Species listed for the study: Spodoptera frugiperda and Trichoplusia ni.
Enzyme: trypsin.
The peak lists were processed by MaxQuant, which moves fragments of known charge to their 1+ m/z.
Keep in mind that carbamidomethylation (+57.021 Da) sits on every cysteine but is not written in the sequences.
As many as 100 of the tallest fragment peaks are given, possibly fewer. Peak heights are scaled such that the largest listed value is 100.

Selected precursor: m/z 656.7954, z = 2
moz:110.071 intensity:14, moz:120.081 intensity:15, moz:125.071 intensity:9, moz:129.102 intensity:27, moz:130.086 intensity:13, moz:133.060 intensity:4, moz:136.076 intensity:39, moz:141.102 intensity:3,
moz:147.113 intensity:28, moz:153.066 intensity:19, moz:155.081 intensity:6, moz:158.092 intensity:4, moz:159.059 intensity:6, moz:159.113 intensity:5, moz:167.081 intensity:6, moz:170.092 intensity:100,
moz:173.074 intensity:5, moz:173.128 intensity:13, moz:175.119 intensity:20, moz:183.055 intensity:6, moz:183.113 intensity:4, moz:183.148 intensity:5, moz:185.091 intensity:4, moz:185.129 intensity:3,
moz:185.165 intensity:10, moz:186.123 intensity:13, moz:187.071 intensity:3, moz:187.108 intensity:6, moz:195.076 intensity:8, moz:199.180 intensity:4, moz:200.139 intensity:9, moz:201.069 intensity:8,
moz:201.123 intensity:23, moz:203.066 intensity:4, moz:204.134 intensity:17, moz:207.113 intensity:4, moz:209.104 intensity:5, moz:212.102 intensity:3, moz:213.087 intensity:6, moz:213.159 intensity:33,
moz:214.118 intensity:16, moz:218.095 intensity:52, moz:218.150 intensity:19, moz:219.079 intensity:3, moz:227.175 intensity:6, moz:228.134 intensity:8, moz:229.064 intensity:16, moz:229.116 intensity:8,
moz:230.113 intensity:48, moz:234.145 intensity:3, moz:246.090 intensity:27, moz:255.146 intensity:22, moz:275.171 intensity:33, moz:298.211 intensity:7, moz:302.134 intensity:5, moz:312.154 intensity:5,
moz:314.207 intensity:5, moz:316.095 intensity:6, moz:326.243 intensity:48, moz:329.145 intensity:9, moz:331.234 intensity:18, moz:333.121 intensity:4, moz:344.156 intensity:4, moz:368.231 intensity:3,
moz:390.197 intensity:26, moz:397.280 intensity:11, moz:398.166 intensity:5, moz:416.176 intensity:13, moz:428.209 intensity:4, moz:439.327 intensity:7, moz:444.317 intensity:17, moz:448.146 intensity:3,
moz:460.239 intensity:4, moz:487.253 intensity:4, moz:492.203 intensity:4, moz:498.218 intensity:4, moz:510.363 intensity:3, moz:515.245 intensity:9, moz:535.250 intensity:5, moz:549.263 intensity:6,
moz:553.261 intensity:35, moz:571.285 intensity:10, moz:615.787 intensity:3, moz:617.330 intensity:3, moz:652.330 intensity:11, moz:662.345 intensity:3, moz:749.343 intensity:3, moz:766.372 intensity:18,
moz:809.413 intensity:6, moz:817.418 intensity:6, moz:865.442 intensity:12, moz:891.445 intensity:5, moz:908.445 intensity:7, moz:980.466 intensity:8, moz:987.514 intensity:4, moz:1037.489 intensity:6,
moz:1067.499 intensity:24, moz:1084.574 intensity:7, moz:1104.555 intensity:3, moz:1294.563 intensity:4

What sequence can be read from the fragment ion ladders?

Precursor: m/z 656.7954; charge: 2+; neutral mass: 1311.576 Da.

y series from the C-terminal end, starting value H2O + H+ (19.018):
y1 147.113: +128.095 = K
y2 204.134: +57.021 = G
y3 275.171: +71.037 = A
y4 390.197: +115.026 = D
y5 553.261: +163.064 = Y
y6 652.330: +99.069 = V
y7 766.372: +114.042 = N
y8 865.442: +99.070 = V
y9 980.466: +115.024 = D
y10 1067.499: +87.033 = S
From the final y ion to the full peptide (MH+): 245.08 = tentatively M + N, order unknown

b series, reading in from the N-terminus, initial value a proton (1.007):
b2 246.090: +245.083 = tentatively M + N, order unknown
b3 333.121: +87.031 = S
b4 448.146: +115.025 = D

These singly charged ions give only part of the sequence: [245.083]SDVNVYDAGK.

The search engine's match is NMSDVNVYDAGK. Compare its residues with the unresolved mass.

245.083 = NM (calculated 245.083)
Whole peptide: calculated 1311.577 Da, measured 1311.576.

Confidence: 99%
Explained peaks: 218.10 [a2]; 136.08 [immonium Y]; 553.26 [y5]; 275.17 [y3]; 147.11 [y1]; 129.10 [y1-18]; 246.09 [b2]; 390.20 [y4]; 1067.50 [y10]; 766.37 [y7]; 204.13 [y2]; 229.06 [b2-17]; 130.09 [y1-17]; 416.18 [SDVN internal]; 186.12 [y2-18]; 865.44 [y8]; 652.33 [y6]; 329.15 [DVN internal]; 980.47 [y9]; 316.10 [b3-17]; 187.11 [y2-17]; 535.25 [y5-18]; 302.13 [SDV internal]; 333.12 [b3]; 749.34 [y7-17]; 448.15 [b4]